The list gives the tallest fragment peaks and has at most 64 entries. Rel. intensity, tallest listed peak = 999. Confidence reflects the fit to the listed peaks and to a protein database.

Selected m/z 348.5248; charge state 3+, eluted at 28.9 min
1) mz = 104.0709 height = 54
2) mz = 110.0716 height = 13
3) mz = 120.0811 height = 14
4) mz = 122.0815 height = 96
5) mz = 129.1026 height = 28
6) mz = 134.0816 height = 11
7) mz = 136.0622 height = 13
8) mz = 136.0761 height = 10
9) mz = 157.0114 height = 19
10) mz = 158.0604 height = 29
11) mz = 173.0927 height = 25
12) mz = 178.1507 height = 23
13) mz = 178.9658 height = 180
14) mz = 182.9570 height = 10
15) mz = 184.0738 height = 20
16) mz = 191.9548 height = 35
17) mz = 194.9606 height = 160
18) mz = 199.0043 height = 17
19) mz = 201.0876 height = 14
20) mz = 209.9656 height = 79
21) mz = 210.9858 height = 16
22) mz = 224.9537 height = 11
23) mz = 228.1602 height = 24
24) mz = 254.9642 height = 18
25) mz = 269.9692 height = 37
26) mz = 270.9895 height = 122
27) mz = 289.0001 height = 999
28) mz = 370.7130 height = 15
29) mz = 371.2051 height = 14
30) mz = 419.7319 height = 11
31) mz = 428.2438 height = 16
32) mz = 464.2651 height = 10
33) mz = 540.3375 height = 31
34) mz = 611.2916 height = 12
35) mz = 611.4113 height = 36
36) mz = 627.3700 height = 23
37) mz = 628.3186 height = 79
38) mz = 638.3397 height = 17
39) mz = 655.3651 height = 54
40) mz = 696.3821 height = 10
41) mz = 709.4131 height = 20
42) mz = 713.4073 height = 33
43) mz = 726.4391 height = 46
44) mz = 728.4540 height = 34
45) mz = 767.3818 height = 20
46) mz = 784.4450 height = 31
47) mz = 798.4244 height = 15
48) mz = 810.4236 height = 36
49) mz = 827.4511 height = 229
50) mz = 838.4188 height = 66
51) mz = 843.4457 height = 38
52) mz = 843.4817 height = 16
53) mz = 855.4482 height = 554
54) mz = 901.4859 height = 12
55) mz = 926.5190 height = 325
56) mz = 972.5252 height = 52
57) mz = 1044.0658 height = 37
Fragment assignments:
728.4540 → y6
843.4817 → y7 +D
972.5252 → y8 +E
201.0876 → b2 +AE
628.3186 → b5 +DRR
371.2051 → b6^2 +I
855.4482 → b7 +N
611.2916 → b5-17
838.4188 → b7-17
173.0927 → a2
827.4511 → a7
540.3375 → internal-RRIN
Candidates:
1) AEDRRINVA [near certain, 99%]
PTMs: none
Elemental formula: C42H74N16O15
Error: +0.6 ppm
Intensity explained: 28%
Bond coverage: 6 of 8
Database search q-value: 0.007
Source protein: DNA-binding protein SMUBP-2 (IGHMBP2, P38935)
Position in protein: 592-600
Observed mass: 1042.553 Da
Order not shown by the fragments: V8-A9

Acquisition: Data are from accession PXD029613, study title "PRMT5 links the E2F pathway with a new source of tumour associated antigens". organism=Homo sapiens. Sample details: strain: HCT116; material: colon cancer cells. The samples were not digested with a protease. Analysis was carried out on Orbitrap Fusion Lumos.